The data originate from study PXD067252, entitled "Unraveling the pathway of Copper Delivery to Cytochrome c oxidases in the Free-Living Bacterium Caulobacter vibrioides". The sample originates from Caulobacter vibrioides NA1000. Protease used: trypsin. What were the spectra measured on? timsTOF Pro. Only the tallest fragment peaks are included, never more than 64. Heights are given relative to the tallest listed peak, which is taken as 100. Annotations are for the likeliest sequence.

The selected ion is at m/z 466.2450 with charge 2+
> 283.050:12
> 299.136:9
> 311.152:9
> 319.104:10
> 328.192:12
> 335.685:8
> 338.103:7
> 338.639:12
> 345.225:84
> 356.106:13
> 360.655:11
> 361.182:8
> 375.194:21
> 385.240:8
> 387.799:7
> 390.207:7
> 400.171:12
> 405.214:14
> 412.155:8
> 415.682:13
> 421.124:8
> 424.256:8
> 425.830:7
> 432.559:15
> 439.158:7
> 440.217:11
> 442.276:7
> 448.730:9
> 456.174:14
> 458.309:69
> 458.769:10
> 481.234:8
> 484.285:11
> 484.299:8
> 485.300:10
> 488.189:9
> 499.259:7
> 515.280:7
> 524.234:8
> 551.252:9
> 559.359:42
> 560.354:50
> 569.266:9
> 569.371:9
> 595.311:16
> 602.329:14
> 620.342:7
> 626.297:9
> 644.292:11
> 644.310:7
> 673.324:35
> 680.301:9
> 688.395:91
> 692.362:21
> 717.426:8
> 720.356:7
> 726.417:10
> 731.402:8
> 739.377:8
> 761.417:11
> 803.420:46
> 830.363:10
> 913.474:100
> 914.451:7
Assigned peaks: 328.192 y3-NH3+, 345.225 y3+, 356.106 b3-NH3+, 456.174 b4-H2O+, 458.309 y4+, 559.359 y5+, 569.266 b5-H2O+, 644.292 b6+, 688.395 y6+, 739.377 b7-H2O+, 803.420 y7+
Peptide candidates:
- QDETLGLR [0.99]
Modified residues: none
Molecular formula: C38H66N12O15
Calculated mass: 930.4771 Da
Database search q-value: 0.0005
Protein match: Endonuclease/exonuclease/phosphatase family protein (CCNA_01656, A0A0H3C8H1)
Observed mass: 930.475 Da
Residues whose order the peaks leave open: L7-R8